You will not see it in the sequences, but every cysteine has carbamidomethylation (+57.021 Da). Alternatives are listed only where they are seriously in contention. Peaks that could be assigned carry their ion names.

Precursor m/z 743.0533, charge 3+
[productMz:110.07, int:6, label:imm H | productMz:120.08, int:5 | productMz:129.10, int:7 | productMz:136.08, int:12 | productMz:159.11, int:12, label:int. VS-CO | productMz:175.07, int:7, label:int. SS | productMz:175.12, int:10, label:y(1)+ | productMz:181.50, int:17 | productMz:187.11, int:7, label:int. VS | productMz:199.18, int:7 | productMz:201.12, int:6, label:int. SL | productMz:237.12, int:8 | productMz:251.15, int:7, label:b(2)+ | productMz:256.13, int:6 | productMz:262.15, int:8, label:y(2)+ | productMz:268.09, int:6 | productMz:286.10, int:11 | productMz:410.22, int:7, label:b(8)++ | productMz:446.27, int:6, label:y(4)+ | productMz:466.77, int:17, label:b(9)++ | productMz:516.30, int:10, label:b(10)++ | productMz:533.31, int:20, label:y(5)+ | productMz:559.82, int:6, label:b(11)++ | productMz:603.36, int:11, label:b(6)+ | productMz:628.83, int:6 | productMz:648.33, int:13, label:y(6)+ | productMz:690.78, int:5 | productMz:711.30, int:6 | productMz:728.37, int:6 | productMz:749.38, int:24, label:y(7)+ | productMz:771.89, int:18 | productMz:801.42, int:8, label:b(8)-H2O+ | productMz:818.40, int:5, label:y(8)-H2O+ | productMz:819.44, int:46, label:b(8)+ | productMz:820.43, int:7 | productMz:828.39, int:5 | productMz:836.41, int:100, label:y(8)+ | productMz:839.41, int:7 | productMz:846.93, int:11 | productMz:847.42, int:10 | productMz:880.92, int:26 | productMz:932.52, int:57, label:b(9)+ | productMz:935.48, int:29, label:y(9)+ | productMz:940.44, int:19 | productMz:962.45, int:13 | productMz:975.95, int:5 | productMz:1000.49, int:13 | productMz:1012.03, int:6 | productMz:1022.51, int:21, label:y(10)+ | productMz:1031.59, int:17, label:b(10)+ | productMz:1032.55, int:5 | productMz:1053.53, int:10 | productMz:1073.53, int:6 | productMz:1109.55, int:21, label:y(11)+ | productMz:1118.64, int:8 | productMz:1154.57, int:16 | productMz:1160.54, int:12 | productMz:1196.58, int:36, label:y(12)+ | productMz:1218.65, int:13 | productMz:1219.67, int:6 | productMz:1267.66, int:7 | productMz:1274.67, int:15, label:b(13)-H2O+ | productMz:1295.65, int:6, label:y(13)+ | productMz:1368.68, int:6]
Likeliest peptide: LHGPVVSEIVSSSVSTDSLASR [90%]
Molecular formula: C94H159N27O35; Calculated monoisotopic mass: 2226.1492 Da; Error: -5.0 ppm; Bond coverage: 15 of 21; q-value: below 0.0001; Protein: DNA-directed RNA polymerase subunit beta (POLR1B, S8F8D7); Position in protein: 752-773; Protein's organism: Toxoplasma gondii; Stretches of unproven order: L1-H2, G3-V6, S7-E8, L19-A20

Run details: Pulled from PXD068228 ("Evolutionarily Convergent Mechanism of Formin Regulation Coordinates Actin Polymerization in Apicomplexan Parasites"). Species: Toxoplasma gondii ME49. Sample conditions: strain: ME49; extract: in-gel tryptic digest. Digestion protease: trypsin. Instrument | Orbitrap Eclipse.